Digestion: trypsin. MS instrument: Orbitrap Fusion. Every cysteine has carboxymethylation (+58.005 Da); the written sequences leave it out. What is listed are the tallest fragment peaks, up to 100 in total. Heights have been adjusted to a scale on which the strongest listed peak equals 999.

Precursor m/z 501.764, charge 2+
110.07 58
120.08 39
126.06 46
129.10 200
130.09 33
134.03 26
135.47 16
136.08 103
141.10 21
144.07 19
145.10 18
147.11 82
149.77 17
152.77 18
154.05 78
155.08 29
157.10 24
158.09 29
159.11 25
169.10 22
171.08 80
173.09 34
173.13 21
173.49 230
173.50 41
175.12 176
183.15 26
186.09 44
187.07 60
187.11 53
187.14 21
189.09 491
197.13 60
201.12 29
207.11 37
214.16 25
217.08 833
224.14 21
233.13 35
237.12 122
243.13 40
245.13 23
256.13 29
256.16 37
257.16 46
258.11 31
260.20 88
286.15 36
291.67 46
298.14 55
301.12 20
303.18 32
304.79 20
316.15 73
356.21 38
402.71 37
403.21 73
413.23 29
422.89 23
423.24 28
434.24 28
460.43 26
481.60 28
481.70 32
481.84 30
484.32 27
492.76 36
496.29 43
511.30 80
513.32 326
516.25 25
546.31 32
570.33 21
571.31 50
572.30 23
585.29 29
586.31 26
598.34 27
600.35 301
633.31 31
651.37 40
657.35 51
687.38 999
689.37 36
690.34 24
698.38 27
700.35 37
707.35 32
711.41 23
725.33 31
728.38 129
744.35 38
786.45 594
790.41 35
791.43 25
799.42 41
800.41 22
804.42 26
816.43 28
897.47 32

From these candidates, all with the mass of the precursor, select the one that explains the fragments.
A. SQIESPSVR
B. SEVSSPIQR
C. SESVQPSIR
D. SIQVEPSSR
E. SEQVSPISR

The answer is B, SEVSSPIQR. Match counts for b and y ions: 1 for A, 10 for B, 4 for C, 2 for D and 3 for E.

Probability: 99%
Annotated peaks:
ion	m/z
y1-NH3	158.09
internal VS-CO	159.11
internal VS-H2O	169.10
y1	175.12
internal VS	187.11
a2	189.09
b2	217.08
y4^2	257.16
y2-NH3	286.15
y5-H2O^2	291.67
b3-H2O	298.14
y2	303.18
b3	316.15
precursor-H2O^2	492.76
y4-NH3	496.29
y4	513.32
y5	600.35
y6	687.38
b7	700.35
y7	786.45
y8-H2O	897.47